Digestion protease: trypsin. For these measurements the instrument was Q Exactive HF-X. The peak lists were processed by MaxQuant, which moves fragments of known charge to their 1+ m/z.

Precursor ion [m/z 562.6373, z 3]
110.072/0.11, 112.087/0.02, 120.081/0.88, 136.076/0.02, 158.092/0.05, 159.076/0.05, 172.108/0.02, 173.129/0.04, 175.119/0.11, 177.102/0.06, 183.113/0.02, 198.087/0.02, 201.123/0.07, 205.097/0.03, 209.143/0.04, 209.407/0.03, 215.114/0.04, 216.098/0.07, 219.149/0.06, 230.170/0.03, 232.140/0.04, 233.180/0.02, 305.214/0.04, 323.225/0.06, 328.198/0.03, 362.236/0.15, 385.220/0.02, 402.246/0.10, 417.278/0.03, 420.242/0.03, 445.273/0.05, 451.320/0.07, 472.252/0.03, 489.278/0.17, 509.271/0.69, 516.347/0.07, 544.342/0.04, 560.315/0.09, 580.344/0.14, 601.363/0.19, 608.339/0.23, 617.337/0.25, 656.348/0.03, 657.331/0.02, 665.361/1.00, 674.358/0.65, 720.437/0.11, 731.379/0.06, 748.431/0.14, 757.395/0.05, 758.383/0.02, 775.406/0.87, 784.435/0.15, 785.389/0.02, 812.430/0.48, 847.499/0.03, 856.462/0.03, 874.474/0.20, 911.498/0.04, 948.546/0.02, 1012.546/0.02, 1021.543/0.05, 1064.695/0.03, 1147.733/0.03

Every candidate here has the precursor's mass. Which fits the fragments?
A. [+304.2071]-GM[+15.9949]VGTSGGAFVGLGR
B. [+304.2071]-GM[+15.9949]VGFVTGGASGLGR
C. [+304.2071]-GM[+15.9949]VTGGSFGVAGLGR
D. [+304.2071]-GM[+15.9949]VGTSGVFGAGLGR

Select B ([+304.2071]-GM[+15.9949]VGFVTGGASGLGR). b and y ions matched to peaks: 8 for A, 17 for B, 6 for C and 8 for D.

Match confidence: secure
Peak labels: y1 +R = 175.119; y2 +G = 232.140; y4 +GL = 402.246; y5 +S = 489.278; y6 +A = 560.315; y7 +G = 617.337; y8 +G = 674.358; y9 +T = 775.406; y10 +V = 874.474; y11 +F = 1021.543; b1 +[+304.2071]-G = 362.236; b2 +M[+15.9949] = 509.271; b3 +V = 608.339; b4 +G = 665.361; b5 +F = 812.430; b6 +V = 911.498; b7 +T = 1012.546; y1-NH3 = 158.092; y2-NH3 = 215.114; y3-NH3 = 328.198; y4-NH3 = 385.220; y5-NH3 = 472.252; y8-H2O = 656.348; y8-NH3 = 657.331; y9-H2O = 757.395; y9-NH3 = 758.383; y10-H2O = 856.462; b2-CH4SO = 445.273; b3-CH4SO = 544.342; b4-CH4SO = 601.363; b5-CH4SO = 748.431; b6-CH4SO = 847.499; b7-CH4SO = 948.546; a3 = 580.344; a5 = 784.435; internal-TG = 159.076; internal-VT-CO = 173.129; internal-GF-CO = 177.102; internal-VT-H2O = 183.113; internal-TGG-H2O = 198.087; internal-VT = 201.123; internal-GF = 205.097; internal-TGG = 216.098; immonium R-NH3 = 112.087; immonium F = 120.081; whole tag = 305.214